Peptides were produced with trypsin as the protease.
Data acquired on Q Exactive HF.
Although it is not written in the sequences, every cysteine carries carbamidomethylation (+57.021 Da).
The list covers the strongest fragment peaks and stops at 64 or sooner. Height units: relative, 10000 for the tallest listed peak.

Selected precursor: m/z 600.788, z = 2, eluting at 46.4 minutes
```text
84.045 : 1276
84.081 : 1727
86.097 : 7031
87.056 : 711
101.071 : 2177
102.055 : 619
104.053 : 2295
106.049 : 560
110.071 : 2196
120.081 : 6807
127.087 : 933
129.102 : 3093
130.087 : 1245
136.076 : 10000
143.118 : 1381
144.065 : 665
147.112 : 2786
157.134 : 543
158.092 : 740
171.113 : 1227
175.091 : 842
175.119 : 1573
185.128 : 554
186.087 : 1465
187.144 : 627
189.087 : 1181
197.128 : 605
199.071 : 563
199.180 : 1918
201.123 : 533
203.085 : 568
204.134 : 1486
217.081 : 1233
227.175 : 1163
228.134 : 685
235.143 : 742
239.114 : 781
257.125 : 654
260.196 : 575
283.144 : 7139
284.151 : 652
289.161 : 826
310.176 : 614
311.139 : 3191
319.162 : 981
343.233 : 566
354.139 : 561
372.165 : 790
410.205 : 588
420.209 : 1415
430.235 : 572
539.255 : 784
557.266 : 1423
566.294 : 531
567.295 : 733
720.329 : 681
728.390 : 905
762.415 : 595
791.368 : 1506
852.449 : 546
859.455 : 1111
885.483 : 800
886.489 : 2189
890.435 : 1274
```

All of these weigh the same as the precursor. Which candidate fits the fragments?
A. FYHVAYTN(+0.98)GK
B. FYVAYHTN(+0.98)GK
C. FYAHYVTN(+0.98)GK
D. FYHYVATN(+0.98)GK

B, peptide FYVAYHTN(+0.98)GK.

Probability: 98%
Explained peaks:
- y1, 147.11
- y2, 204.13
- y3, 319.16
- y4, 420.21
- y5, 557.27
- y6, 720.33
- y7, 791.37
- y8, 890.44
- b2, 311.14
- b3, 410.21
- y1-H2O, 129.10
- y1-NH3, 130.09
- y5-H2O, 539.26
- a2, 283.14
- int VA-CO, 143.12
- int VA, 171.11
- int TN(+0.98)-CO, 189.09
- int TN(+0.98)-H2O, 199.07
- int TN(+0.98), 217.08
- int HT, 239.11
- int HTN(+0.98), 354.14
- int AYH, 372.17
- immonium K-NH3, 84.08
- immonium H, 110.07
- immonium F, 120.08
- immonium Y, 136.08